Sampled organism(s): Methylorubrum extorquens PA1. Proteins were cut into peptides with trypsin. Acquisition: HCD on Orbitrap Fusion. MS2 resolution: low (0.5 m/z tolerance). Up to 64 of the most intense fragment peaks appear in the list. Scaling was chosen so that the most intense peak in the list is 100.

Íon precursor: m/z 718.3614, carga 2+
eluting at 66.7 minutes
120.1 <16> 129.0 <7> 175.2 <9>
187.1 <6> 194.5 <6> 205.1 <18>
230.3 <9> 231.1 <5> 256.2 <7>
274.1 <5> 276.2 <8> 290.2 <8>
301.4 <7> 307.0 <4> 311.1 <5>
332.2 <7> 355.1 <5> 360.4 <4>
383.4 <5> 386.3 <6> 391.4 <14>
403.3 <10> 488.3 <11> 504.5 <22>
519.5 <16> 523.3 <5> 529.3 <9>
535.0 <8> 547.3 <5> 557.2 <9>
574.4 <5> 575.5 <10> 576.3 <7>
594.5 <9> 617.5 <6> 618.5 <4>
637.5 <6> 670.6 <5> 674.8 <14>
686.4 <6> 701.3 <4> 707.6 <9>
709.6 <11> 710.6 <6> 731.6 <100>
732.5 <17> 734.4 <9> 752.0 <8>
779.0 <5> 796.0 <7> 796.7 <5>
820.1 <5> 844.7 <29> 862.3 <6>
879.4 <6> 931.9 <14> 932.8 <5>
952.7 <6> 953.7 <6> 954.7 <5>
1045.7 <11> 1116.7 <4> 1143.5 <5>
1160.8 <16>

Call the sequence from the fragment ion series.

At charge 2+, a precursor m/z of 718.3614 gives a neutral mass of 1434.708 Da.

y ions, from the C-terminus, starting at water plus a proton (19.018):
y1 175.2: +156.2 = R
y2 290.2: +115.0 = D
y3 403.3: +113.1 = L/I
y4 504.5: +101.2 = T
y5 617.5: +113.0 = L/I
y6 674.8: +57.3 = G
y7 731.6: +56.8 = G
y8 844.7: +113.1 = L/I
y9 931.9: +87.2 = S
y10 1045.7: +113.8 = N
y11 1160.8: +115.1 = D
Last y -> MH+ (whole peptide): 274.9 = tentatively C(+57.02) + D, or F + K/Q, or K/Q + M(+15.99), order unknown

The b series goes from the N-terminus, and its starting value is a proton (1.007):
b2 205.1: +204.1 = tentatively F + G, or G + M(+15.99), order unknown
b3 276.2: +71.1 = A
b4 391.4: +115.2 = D

Reading, N- to C-terminus: <gap 204.1>ADNSLGGLTLDR (unresolved stretches are given as masses). I and L are not distinguished.

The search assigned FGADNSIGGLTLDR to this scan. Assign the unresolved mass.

Gap 204.1 -> FG (204.090)
Total: 1434.710 Da calculated, 1434.708 Da from the precursor.

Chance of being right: 0.99
Labelled peaks: 175.2 = y(1), 205.1 = b(2), 276.2 = b(3), 290.2 = y(2), 386.3 = y(3)-17, 391.4 = b(4), 403.3 = y(3), 488.3 = b(5)-17, 504.5 = y(4), 574.4 = b(6)-18, 575.5 = b(6)-17, 617.5 = y(5), 674.8 = y(6), 709.6 = parent-18^2, 731.6 = y(7), 732.5 = y(7) M+1, 734.4 = a(8), 844.7 = y(8), 931.9 = y(9), 1045.7 = y(10), 1160.8 = y(11)